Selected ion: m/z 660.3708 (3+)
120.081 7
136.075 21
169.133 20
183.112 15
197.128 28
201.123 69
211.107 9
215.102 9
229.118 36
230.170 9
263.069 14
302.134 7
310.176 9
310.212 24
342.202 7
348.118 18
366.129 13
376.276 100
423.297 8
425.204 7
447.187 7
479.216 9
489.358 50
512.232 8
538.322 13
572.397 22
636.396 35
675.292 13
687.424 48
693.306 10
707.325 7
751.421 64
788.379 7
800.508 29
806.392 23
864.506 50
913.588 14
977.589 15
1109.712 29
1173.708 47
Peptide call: EVVDSYLPVILDM(ox)IK(tmt)
Confidence: near certain, 99%
Modifications: oxidation on M13 and a TMT 6/10/11-plex tag on K15; Elemental formula: C88[13C]4H152N17[15N]O27S; Precursor mass error: +0.3 ppm; Intensity explained: 96%; Bond coverage: 9 of 14; Protein match: Prosaposin (Psap, Q61207); Neutral mass: 1978.091 Da; Order not shown by the fragments: E1-V2, V3-Y6, P8-V9
Assignments:
mz,ion
136.075,imm(Y)
169.133,int PV-28
197.128,int PV
201.123,a(2)
211.107,b(2)-18
215.102,int VD
229.118,b(2)
230.170,tag ion
263.069,int DM(ox)
302.134,int VDS
310.176,b(3)-18
310.212,int LPV
342.202,int ILD
348.118,int DSY-18
366.129,int DSY
376.276,y(1)
423.297,int LPVI
425.204,b(4)-18
479.216,int DSYL
489.358,y(2)
512.232,b(5)-18
538.322,int PVILD
572.397,y(3)-64
636.396,y(3)
675.292,b(6)-18
687.424,y(4)-64
693.306,b(6)
751.421,y(4)
788.379,b(7)-18
800.508,y(5)-64
806.392,b(7)
864.506,y(5)
913.588,y(6)-64
977.589,y(6)
1109.712,y(8)-64
1173.708,y(8)

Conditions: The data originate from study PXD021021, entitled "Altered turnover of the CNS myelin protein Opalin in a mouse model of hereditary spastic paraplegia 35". Sample organism: Mus musculus. Recorded for this sample: material: brain myelin; mixed conditions: wild type and FA2H knockout at 6, 13 and 17 months. Proteolysis: trypsin. MS/MS acquired on LTQ Orbitrap Velos. Charge deconvolution was applied to those fragments whose charge was readable.